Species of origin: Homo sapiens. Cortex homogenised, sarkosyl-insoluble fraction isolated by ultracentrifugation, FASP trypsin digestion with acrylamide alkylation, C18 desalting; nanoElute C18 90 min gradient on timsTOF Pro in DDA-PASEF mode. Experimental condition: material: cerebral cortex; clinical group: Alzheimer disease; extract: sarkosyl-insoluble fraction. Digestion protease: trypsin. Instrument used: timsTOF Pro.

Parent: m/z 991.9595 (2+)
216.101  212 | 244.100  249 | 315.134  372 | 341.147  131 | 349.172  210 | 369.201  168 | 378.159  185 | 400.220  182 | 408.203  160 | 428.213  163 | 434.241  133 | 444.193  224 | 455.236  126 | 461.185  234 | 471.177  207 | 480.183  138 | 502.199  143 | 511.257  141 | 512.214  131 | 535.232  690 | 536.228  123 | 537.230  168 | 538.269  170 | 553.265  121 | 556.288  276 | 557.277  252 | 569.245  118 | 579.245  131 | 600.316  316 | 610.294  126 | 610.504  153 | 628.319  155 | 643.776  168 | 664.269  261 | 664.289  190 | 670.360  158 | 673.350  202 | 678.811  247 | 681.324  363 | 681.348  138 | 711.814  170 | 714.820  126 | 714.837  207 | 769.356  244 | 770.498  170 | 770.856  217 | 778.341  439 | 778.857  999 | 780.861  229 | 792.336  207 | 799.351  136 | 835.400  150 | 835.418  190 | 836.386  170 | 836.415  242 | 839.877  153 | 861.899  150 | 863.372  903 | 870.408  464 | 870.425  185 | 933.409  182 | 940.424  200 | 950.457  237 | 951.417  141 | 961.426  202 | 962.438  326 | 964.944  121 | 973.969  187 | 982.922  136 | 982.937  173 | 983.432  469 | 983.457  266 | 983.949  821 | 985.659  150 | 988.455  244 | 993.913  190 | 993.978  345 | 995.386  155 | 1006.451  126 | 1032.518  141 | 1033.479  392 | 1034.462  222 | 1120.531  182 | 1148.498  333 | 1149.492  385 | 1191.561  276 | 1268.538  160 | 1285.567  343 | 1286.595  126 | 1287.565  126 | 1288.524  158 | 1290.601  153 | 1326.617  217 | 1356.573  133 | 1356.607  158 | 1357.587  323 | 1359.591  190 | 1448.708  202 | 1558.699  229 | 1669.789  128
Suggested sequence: NEAIQAAHDAVAQEGQ(deam)C(pam)R
Reliability: almost certain
Lower-ranked matches: none close
Theoretical neutral mass: 1981.8912 Da
Explained intensity: 40%
Cleavages seen: 13 of 17
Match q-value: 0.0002
Species: Homo sapiens
Observed mass: 1981.904 Da
Peak labels: 349.17 y2+, 535.23 y4+, 664.27 y5+, 792.34 y6+, 863.37 y7+, 962.44 y8+, 1033.48 y9+, 1148.50 y10+, 1285.57 y11+, 1356.61 y12+, 678.81 y12++, 778.34 y14++, 870.41 y16++, 315.13 b3+, 428.21 b4+, 835.40 b8+, 1120.53 b11+, 1191.56 b12+, 461.19 y3-NH3+, 1268.54 y11-NH3+, 769.36 y14-H2O++, 861.90 y16-NH3++, 538.27 b5-H2O+, 610.29 b6-NH3+, 681.32 b7-NH3+, 933.41 b9-NH3+, 216.10 a2+, 400.22 a4+, 982.94 p-H2O++, 983.43 p-NH3++, 408.20 internal QAAH, 1149.49 y10+ isotope